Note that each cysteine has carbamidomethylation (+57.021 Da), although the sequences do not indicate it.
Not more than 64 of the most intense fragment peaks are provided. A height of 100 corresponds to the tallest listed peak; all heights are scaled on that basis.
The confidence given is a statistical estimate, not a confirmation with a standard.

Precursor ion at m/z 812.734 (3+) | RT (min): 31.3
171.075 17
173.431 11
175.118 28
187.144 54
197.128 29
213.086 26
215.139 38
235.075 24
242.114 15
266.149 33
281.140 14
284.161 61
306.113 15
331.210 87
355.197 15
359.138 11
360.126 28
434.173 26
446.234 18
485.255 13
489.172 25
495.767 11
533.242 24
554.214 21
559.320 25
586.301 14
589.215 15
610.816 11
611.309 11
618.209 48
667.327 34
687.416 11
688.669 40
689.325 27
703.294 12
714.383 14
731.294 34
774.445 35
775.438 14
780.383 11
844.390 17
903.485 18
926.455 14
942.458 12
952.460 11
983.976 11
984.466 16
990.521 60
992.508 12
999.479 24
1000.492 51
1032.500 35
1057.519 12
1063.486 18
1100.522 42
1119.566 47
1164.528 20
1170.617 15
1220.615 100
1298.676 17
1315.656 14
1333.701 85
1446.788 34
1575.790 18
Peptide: ITSAPDM[Oxidation]EEILTESESKLDGVR
Confidence: firm
Mods: oxidation on M7
Formula: C101H170N26O41S
Calculated mass: 2435.1738 Da
Share of listed intensity explained: 60%
From protein: Translin-associated protein X (Tsnax, Q9QZE7)
Residues: 77-98
Protein's organism: Mus musculus
Neutral mass: 2435.180 Da
Stretches of unproven order: I1-T2, S3-A4, M7-E9, G20-V21
Assignments: 175.118 (y1), 331.210 (y3), 446.234 (y4), 559.320 (y5), 687.416 (y6), 774.445 (y7), 903.485 (y8), 990.521 (y9), 495.767 (y9++), 1119.566 (y10), 1220.615 (y11), 610.816 (y11++), 1333.701 (y12), 1446.788 (y13), 926.455 (y16++), 983.976 (y17++), 1032.500 (y18++), 215.139 (b2), 1000.492 (y18-CH4SO++), 197.128 (b2-H2O), 284.161 (b3-H2O), 355.197 (b4-H2O), 187.144 (a2), 213.086 (int. PD), 360.126 (int. PDM[Oxidation]), 618.209 (int. PDM[Oxidation]EE), 731.294 (int. PDM[Oxidation]EEI)

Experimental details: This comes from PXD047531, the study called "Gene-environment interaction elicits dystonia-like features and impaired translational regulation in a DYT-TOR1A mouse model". The sample was obtained from Mus musculus. Experimental condition: material: cerebral cortex; treatment: naive (no nerve injury); fraction: 5. Protease: trypsin. Measured on Orbitrap Fusion (HCD).